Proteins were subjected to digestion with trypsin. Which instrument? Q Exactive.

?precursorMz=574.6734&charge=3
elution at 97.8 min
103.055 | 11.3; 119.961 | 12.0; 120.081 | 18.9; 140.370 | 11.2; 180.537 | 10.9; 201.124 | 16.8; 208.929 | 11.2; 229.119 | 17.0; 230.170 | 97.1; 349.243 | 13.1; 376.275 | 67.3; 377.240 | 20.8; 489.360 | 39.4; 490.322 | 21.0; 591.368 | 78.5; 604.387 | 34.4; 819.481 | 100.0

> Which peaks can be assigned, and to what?
b5 819.481, intact tag 230.170, b3 591.368, y1 376.275, y2 489.360, y3 604.387, b2 490.322, b1 377.240, imm. F 120.081, int. ID 229.119, int. ID-CO 201.124, a1 349.243

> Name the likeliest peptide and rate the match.
(tmt)-FLTIDIDADIK(tmt)
Confidence: high, 99%

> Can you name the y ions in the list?
y1, y2 and y3.

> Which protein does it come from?
Glutathione peroxidase (gpx1a, A0A8M1N370), residues 174 to 184.

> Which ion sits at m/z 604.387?
The signal at m/z 604.387 is annotated y3: the last 3 residues (DIK), charge 1+.

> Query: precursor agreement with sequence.
m/z (calc) = 574.6745; error = -1.9 ppm.